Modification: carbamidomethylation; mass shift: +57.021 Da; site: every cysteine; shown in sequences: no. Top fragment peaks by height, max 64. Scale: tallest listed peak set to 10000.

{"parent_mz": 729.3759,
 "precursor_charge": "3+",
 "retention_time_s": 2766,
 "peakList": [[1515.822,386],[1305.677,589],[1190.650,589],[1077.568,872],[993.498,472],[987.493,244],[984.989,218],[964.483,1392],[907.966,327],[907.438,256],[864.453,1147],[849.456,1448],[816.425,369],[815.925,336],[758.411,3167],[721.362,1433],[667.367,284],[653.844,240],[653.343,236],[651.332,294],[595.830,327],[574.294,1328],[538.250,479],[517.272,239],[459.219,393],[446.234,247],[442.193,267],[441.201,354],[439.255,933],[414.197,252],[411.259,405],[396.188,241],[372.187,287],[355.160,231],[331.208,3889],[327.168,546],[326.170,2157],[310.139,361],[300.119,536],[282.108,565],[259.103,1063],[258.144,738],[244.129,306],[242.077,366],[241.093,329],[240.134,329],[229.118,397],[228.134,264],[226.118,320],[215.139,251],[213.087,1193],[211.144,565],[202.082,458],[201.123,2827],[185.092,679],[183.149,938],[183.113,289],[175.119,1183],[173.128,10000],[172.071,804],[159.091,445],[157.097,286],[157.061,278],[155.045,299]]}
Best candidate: SLGNSPDPLDLIDKFGADGVR
Certainty: 50%
Close rivals: SLGNSPDPIDLIDKFGADGVR 50%
Leucine and isoleucine cannot be told apart here.
Observed mass: 2185.106 Da
Ion assignments, assuming the first: 157.097 is internal-GV | 172.071 is internal-GN | 173.128 is a2 | 175.119 is y1 | 183.113 is b2-H2O | 183.149 is internal-PL-CO | 185.092 is internal-SP | 201.123 is b2 | 202.082 is internal-NS | 211.144 is internal-PL | 213.087 is internal-PD | 229.118 is internal-LD | 240.134 is b3-H2O | 241.093 is internal-GNS-H2O | 244.129 is internal-DK | 258.144 is b3 | 259.103 is internal-GNS | 282.108 is internal-SPD-H2O | 300.119 is internal-SPD | 310.139 is internal-PDP | 326.170 is internal-DPL | 331.208 is y3 | 355.160 is b4-NH3 | 372.187 is b4 | 439.255 is internal-PLDL | 441.201 is internal-DPLD | 442.193 is b5-NH3 | 446.234 is y4 | 459.219 is b5 | 517.272 is y5 | 538.250 is internal-PDPLD | 574.294 is y6 | 595.830 is y11++ | 651.332 is internal-PDPLDL | 653.343 is y12++ | 653.844 is y12++ isotope | 667.367 is internal-PLDLID | 721.362 is y7 | 758.411 is y14++ | 815.925 is y15++ | 816.425 is y15++ isotope | 849.456 is y8 | 864.453 is y16++ | 907.966 is y17++ | 964.483 is y9 | 984.989 is y19-NH3++ | 993.498 is y19++ | 1077.568 is y10 | 1190.650 is y11 | 1305.677 is y12 | 1515.822 is y14

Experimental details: enzyme=trypsin. Spectra were acquired by HCD fragmentation; the instrument was Q Exactive.